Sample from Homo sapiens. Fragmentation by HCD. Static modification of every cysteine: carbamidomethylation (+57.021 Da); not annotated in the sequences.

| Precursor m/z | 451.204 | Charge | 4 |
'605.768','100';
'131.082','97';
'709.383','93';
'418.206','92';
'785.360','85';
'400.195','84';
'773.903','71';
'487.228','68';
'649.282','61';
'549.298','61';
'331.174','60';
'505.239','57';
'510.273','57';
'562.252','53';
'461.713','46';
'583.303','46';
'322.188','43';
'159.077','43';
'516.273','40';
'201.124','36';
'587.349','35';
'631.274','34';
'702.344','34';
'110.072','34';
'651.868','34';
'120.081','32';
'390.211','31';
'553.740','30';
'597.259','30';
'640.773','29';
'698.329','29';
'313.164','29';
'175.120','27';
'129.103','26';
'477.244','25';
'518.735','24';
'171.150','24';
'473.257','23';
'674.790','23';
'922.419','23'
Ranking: {"RSSSSSSSNHSDNFFR": "99%"}
PTMs: none; Calculated mass: 1800.7776 Da; Matched intensity: 61%; Protein match: Phosphatidylinositol-3,5-bisphosphate 3-phosphatase MTMR14 (MTMR14, Q8NCE2); Observed mass: 1800.787 Da
Fragment matches:
H immonium	110.072
F immonium	120.081
y1	175.120
b3-18	313.164
y2	322.188
b3	331.174
a4	390.211
b4-18	400.195
b4	418.206
y7(2+)	461.713
a5	477.244
b5-18	487.228
b5	505.239
y8(2+)	518.735
y9-17(2+)	553.740
y9(2+)	562.252
y4	583.303
y10-17(2+)	597.259
y10(2+)	605.768
y11-17(2+)	640.773
y11(2+)	649.282
y5	698.329
y6	785.360
y7	922.419